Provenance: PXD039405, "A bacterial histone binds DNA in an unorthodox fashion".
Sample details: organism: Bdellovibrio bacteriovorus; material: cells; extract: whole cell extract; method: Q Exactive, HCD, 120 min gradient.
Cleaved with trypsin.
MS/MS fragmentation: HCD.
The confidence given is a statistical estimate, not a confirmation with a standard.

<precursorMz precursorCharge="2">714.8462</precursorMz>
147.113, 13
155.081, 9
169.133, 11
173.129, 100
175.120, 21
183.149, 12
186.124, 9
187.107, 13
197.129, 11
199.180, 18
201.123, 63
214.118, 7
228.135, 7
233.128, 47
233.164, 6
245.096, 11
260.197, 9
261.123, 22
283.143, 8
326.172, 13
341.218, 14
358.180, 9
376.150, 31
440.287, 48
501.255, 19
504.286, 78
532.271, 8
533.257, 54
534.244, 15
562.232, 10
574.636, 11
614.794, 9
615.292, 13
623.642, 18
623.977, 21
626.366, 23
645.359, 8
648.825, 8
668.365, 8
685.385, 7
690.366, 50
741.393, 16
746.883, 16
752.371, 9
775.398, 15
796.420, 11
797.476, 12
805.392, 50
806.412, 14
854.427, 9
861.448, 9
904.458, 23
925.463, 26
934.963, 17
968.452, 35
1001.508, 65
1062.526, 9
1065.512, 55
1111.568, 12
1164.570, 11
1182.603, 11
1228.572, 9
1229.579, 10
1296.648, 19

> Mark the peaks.
147.11 is y1; 260.20 is y2; 504.29 is y4; 690.37 is y5; 805.39 is y6; 968.45 is y7; 1065.51 is y8; 533.26 is y8 2+; 1228.57 is y9; 614.79 is y9 2+; 201.12 is b2; 440.29 is y4-CH4SO; 626.37 is y5-CH4SO; 741.39 is y6-CH4SO; 904.46 is y7-CH4SO; 1001.51 is y8-CH4SO; 501.26 is y8-CH4SO 2+; 1164.57 is y9-CH4SO; 173.13 is a2; 358.18 is int PM[Oxidation]I; 376.15 is int PYD; 562.23 is int PYDW; 615.29 is y9 2+ isotope; 1229.58 is y9 isotope

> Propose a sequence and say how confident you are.
SIYPYDWPM[Oxidation]IK [99%]